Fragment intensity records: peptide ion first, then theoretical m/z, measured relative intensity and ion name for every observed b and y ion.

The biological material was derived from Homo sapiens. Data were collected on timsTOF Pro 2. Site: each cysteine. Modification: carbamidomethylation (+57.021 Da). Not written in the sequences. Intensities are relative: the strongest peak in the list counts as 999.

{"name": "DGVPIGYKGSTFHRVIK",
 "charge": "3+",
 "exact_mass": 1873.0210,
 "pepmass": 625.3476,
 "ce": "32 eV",
 "msms": [[801.959,999,"y14(2+)"],[696.891,787,"y12(2+)"],[753.433,617,"y13(2+)"],[326.716,523,"y5(2+)"],[1044.595,426,"y9"],[586.849,402,"y10(2+)"],[369.177,367,"b4"],[758.389,320,"b14(2+)"],[864.465,314,"b16(2+)"],[522.801,273,"y9(2+)"],[987.573,256,"y8"],[482.261,250,"b5"],[515.366,241,"y4"],[702.346,241,"b7"],[400.250,226,"y6(2+)"],[974.494,220,"b10"],[887.462,162,"b9"],[652.425,159,"y5"],[1172.690,88,"y10"],[900.541,79,"y7"]]}

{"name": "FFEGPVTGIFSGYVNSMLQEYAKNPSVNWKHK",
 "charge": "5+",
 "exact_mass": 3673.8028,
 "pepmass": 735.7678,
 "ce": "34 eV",
 "msms": [[578.261,999,"b5"],[654.862,959,"y11(2+)"],[619.344,866,"y10(2+)"],[1137.078,806,"y19(2+)"],[295.144,799,"b2"],[424.187,746,"b3"],[1030.523,739,"y17(2+)"],[1087.544,646,"y18(2+)"],[712.389,633,"y5"],[811.457,613,"y6"],[948.483,606,"b9"],[835.398,559,"b8"],[736.394,539,"y12(2+)"],[481.208,513,"b4"],[864.944,513,"y14(2+)"],[677.329,486,"b6"],[1290.637,460,"y22(2+)"],[995.542,446,"y8"],[412.267,426,"y3"],[921.487,393,"y15(2+)"],[1182.583,380,"b11"],[800.915,373,"y13(2+)"],[987.007,333,"y16(2+)"],[284.172,293,"y2"],[1095.551,293,"b10"],[598.346,226,"y4"],[778.377,200,"b7"],[1239.604,166,"b12"]]}

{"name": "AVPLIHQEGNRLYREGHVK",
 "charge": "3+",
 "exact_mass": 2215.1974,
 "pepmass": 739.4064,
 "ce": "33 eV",
 "msms": [[725.405,999,"y6"],[664.875,977,"b12(2+)"],[861.943,970,"y14(2+)"],[918.485,881,"y15(2+)"],[729.384,845,"y12(2+)"],[1023.553,823,"y17(2+)"],[793.413,742,"y13(2+)"],[888.469,742,"y7"],[888.979,610,"b15(2+)"],[1328.718,360,"y11"],[631.393,309,"b6"],[494.334,279,"b5"]]}

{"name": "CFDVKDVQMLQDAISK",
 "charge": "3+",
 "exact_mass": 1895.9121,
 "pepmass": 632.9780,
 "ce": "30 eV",
 "msms": [[795.414,999,"y14(2+)"],[661.352,851,"y6"],[562.249,799,"b9(2+)"],[774.436,744,"y7"],[496.729,667,"b8(2+)"],[533.293,626,"y5"],[453.242,615,"y8(2+)"],[905.476,546,"y8"],[308.106,526,"b2"],[737.900,467,"y13(2+)"],[868.948,467,"y15(2+)"],[387.721,453,"y7(2+)"],[992.451,371,"b8"],[517.271,350,"y9(2+)"],[688.366,314,"y12(2+)"],[234.145,305,"y2"],[383.165,305,"b6(2+)"],[864.392,305,"b7"],[740.334,303,"b12(2+)"],[618.791,289,"b10(2+)"],[1123.491,278,"b9"],[423.133,266,"b3"],[765.324,266,"b6"],[775.853,266,"b13(2+)"],[432.700,232,"b7(2+)"],[1132.603,228,"y10"],[682.820,225,"b11(2+)"],[347.229,212,"y3"],[331.179,203,"y6(2+)"],[650.297,196,"b5"],[418.266,187,"y4"],[522.202,187,"b4"],[832.395,173,"b14(2+)"],[1033.535,127,"y9"],[1236.575,123,"b10"],[1247.630,107,"y11"]]}

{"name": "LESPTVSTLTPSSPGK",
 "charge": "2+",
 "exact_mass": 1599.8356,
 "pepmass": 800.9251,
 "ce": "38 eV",
 "msms": [[572.304,999,"y6"],[974.515,684,"y10"],[243.134,612,"b2"],[330.166,576,"b3"],[928.499,549,"b9"],[627.335,500,"b6"],[673.352,495,"y7"],[815.415,495,"b8"],[301.187,468,"y3"],[786.436,387,"y8"],[475.251,373,"y5"],[427.219,347,"b4"],[1029.546,342,"b10"],[714.367,338,"b7"],[1174.631,261,"y12"],[388.219,243,"y4"],[1358.716,243,"y14"],[1126.599,225,"b11"],[1271.684,216,"y13"],[887.483,198,"y9"],[1073.584,180,"y11"],[528.266,153,"b5"]]}

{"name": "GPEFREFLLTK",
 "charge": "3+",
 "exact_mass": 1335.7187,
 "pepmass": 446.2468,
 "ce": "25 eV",
 "msms": [[591.830,999,"y9(2+)"],[640.356,368,"y10(2+)"],[863.405,325,"b7"],[527.308,303,"y8(2+)"],[976.489,294,"b8"],[1182.652,61,"y9"]]}

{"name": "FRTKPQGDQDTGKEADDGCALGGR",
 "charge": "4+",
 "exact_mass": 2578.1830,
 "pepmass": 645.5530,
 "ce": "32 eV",
 "msms": [[533.319,999,"b4"],[473.283,801,"y5"],[402.246,721,"y4"],[973.946,703,"b18(2+)"],[805.362,672,"y8"],[633.314,647,"y6"],[758.431,586,"b6"],[825.363,574,"y16(2+)"],[690.335,561,"y7"],[289.162,555,"y3"],[637.810,555,"b11(2+)"],[991.426,542,"y10"],[930.479,487,"b8"],[920.389,370,"y9"],[887.921,339,"b16(2+)"],[529.773,234,"b9(2+)"],[587.286,136,"b10(2+)"],[232.140,62,"y2"],[624.786,62,"y12(2+)"]]}

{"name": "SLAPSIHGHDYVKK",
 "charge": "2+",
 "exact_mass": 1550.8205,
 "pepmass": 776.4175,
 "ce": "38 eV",
 "msms": [[569.329,999,"b6"],[275.208,731,"y2"],[537.340,688,"y4"],[900.469,688,"b9"],[983.506,682,"y8"],[706.388,646,"b7"],[1183.622,487,"y10"],[1015.496,469,"b10"],[272.160,432,"b3"],[789.425,420,"y6"],[1351.712,402,"y12"],[846.447,353,"y7"],[1280.675,311,"y11"],[1277.627,55,"b12"]]}

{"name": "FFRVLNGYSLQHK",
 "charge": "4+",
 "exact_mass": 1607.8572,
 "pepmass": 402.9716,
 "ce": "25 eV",
 "msms": [[997.525,999,"b8"],[451.245,922,"b3"],[612.346,900,"y5"],[834.462,834,"b7"],[663.398,768,"b5"],[550.314,724,"b4"],[832.431,702,"y7"],[525.314,582,"y4"],[775.410,439,"y6"],[946.474,143,"y8"]]}

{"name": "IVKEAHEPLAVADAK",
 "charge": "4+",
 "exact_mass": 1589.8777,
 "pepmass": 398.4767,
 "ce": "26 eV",
 "msms": [[904.489,999,"b8"],[541.334,989,"b5"],[807.436,918,"b7"],[213.160,866,"b2"],[503.282,652,"y5"],[404.214,449,"y4"]]}

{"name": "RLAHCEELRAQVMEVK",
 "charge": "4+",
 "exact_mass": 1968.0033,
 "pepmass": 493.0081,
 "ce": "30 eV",
 "msms": [[478.288,999,"b4"],[448.706,713,"b7(2+)"],[384.185,636,"b6(2+)"],[666.353,636,"y11(2+)"],[246.181,551,"y2"],[341.230,525,"b3"],[733.391,508,"y6"],[319.663,500,"b5(2+)"],[1331.699,427,"y11"],[537.310,423,"y9(2+)"],[797.901,418,"b13(2+)"],[746.368,414,"y12(2+)"],[732.380,401,"b12(2+)"],[767.362,397,"b6"],[618.817,337,"b10(2+)"],[862.422,307,"b14(2+)"],[583.298,222,"b9(2+)"],[896.404,201,"b7"],[682.846,192,"b11(2+)"]]}

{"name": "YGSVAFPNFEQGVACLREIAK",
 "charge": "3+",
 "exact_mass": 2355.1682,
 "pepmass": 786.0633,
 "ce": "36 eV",
 "msms": [[866.446,999,"y15(2+)"],[939.980,564,"y16(2+)"],[817.920,524,"y14(2+)"],[221.092,411,"b2"],[1097.060,359,"y20(2+)"],[1025.033,354,"y18(2+)"],[331.234,342,"y3"],[889.492,334,"y7"],[975.499,314,"y17(2+)"],[478.230,274,"b5"],[960.530,266,"y8"],[1116.619,226,"y10"],[308.124,197,"b3"],[1244.678,165,"y11"]]}

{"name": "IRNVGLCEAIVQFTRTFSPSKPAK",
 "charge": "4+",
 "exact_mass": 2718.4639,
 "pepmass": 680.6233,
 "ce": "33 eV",
 "msms": [[797.441,999,"y14(2+)"],[507.263,757,"b9(2+)"],[471.745,659,"b8(2+)"],[1013.520,613,"b9"],[683.878,538,"y12(2+)"],[610.343,519,"y11(2+)"],[747.907,511,"y13(2+)"],[270.666,496,"b5(2+)"],[942.483,492,"b8"],[889.502,473,"y16(2+)"],[407.224,469,"b7(2+)"],[813.440,435,"b7"],[1003.536,424,"b17(2+)"],[483.304,394,"b4"],[954.023,390,"y17(2+)"],[653.409,386,"b6"],[750.903,371,"b13(2+)"],[627.382,367,"y6"],[853.983,356,"y15(2+)"],[1034.038,344,"y18(2+)"],[540.325,318,"b5"],[930.001,310,"b16(2+)"],[962.531,295,"y9"],[714.414,261,"y7"],[315.203,235,"y3"],[563.805,174,"b10(2+)"],[384.235,170,"b3"],[879.478,166,"b15(2+)"],[1126.604,110,"b10"]]}

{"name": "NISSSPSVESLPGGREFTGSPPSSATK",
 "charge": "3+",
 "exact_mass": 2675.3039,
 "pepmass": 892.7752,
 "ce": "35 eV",
 "msms": [[831.421,999,"y9"],[228.134,964,"b2"],[952.971,936,"y19(2+)"],[888.450,713,"y18(2+)"],[1138.064,643,"y23(2+)"],[489.230,601,"b5"],[788.392,587,"y16(2+)"],[1225.096,524,"y25(2+)"],[772.384,489,"b8"],[1094.548,482,"y22(2+)"],[1181.580,461,"y24(2+)"]]}